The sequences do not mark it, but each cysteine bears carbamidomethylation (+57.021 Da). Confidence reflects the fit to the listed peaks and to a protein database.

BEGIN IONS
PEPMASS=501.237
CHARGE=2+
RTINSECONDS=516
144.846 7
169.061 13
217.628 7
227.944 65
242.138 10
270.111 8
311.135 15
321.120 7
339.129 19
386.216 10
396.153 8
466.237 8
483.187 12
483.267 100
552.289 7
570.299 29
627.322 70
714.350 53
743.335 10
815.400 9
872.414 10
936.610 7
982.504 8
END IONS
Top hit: EGTSGSPGGPR
Reliability: high, 99%
Elemental formula: C39H64N14O17
Backbone bonds with an ion: 7 of 10
Annotation: 169.061 [b2-H2O]; 242.138 [y5 2+]; 270.111 [b3-H2O]; 386.216 [y4]; 466.237 [y5-NH3]; 483.267 [y5]; 552.289 [y6-H2O]; 570.299 [y6]; 627.322 [y7]; 714.350 [y8]; 815.400 [y9]; 872.414 [y10]

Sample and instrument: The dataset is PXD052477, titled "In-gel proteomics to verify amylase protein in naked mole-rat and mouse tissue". The study covers Mus musculus and Heterocephalus glaber. Experimental condition: extract: in-gel tryptic digest. The proteins had been digested by trypsin. Fragmentation by HCD; spectra measured on Orbitrap Exploris 480.